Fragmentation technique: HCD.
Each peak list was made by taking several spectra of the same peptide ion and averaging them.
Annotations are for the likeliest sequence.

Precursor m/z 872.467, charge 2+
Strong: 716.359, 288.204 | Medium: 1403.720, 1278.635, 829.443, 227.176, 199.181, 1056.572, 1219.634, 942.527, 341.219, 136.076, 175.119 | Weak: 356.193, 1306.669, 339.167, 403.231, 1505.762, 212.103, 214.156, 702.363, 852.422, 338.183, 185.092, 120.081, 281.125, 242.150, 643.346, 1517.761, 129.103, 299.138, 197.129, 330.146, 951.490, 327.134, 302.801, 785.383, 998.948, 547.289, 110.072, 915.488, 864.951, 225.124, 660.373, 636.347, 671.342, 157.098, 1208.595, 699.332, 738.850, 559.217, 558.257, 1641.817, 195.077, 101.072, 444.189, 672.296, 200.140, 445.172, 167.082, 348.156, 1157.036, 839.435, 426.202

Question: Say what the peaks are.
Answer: imm. Y (136.076); internal PS-CO (157.098); internal PS-H2O (167.082); y(1) (175.119); internal PS (185.092); a(2) (199.181); internal NP (212.103); b(2) (227.176); internal NPS-H2O (281.125); y(2) (288.204); internal NPS (299.138); internal PSY-H2O (330.146); b(3) (341.219); internal PSY (348.156); y(3) (403.231); b(6)-NH3 (671.342); y(6)-NH3 (699.332); y(12)++ (702.363); y(6) (716.359); b(7)-NH3 (785.383); y(7) (829.443); b(8) (915.488); y(8) (942.527); y(9) (1056.572); y(10) (1219.634); y(11) (1306.669); y(12) (1403.720); y(13) (1517.761)

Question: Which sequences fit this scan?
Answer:
1. LLNPSYNLLPTDDIR (confidence 0.99)

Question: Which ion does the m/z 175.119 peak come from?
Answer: m/z 175.119 corresponds to y(1), i.e. the last residue (R), charge 1+.

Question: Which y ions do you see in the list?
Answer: y1, y2, y3, y6, y7, y8, y9, y10, y11, y12 and y13.